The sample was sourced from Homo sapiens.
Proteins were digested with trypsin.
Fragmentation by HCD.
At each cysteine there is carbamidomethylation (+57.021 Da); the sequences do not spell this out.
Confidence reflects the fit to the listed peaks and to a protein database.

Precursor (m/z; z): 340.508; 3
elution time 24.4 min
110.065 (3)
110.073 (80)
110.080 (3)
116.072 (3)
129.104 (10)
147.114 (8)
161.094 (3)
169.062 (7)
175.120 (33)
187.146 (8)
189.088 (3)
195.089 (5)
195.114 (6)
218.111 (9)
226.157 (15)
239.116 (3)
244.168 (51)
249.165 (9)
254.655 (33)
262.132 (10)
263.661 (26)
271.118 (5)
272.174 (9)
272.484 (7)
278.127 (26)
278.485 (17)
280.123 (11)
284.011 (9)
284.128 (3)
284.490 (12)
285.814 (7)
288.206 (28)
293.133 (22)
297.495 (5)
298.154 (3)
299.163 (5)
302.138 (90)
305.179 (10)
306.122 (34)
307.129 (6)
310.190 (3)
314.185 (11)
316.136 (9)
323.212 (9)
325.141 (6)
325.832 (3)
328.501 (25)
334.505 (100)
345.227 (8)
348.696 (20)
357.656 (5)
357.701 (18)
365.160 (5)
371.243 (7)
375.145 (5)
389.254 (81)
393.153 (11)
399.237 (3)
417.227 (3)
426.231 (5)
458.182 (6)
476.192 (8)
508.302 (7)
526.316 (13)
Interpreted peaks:
* 175.12 = y1
* 288.21 = y2
* 389.25 = y3
* 526.32 = y4
* 263.66 = y4++
* 314.19 = y5++
* 357.70 = y6++
* 426.23 = y7++
* 284.49 = y7+++
* 169.06 = b2
* 306.12 = b3
* 393.15 = b4
* 316.14 = b6++
* 371.24 = y3-H2O
* 508.30 = y4-H2O
* 254.66 = y4-H2O++
* 305.18 = y5-H2O++
* 348.70 = y6-H2O++
* 417.23 = y7-H2O++
* 375.15 = b4-H2O
* 476.19 = b5-H2O
* 307.13 = b6-H2O++
* 357.66 = b7-H2O++
* 278.13 = a3
* 365.16 = a4
* 334.51 = precursor-H2O+++
* 161.09 = internal-ST-CO
* 189.09 = internal-ST
* 195.09 = internal-GH
* 239.12 = internal-TH
* 110.07 = immonium H
First choice: (pyro)-QGHSTHTLR 0.99
Modified residues: cyclisation to pyroglutamate on the N-terminus | Theoretical neutral mass: 1018.4944 Da | Bond coverage: 7 of 8 | Protein match: F-box/LRR-repeat protein 16 (FBXL16, Q8N461) | Location: 292-300 | Species: Homo sapiens | Observed mass: 1018.502 Da